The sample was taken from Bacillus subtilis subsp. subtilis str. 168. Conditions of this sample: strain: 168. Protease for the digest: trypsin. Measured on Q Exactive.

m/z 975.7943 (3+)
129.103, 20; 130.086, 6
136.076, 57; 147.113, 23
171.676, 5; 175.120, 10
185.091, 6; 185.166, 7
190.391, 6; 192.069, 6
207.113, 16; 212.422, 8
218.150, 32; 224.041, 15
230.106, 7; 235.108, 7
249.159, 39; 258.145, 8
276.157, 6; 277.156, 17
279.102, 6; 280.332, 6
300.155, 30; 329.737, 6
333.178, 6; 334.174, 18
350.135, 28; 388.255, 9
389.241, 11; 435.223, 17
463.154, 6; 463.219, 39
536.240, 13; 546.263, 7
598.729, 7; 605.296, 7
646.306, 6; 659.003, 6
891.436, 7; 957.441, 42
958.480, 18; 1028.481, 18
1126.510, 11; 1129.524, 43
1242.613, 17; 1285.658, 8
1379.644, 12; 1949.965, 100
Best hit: IYGEIVGYGSTGDAYHITAPAQDGEGGAR
Estimated confidence: very likely
Molecular formula: C127H189N35O45
Mass error: +1.2 ppm
Explained intensity: 47%
Bond coverage: 9 of 28
Organism: Bacillus subtilis
Measured neutral mass: 2924.361 Da
Order not shown by the fragments: I1-Y2, I5-H16, P20-D23, G24-A28
Matched peaks: {"Y immonium": 136.076, "y1": 175.120, "a2": 249.159, "b2": 277.156, "int GEI": 300.155, "b3": 334.174, "int YGE": 350.135, "a4": 435.223, "b4": 463.219, "y6": 546.263, "y10": 957.441, "y11": 1028.481, "y12": 1129.524, "y13": 1242.613}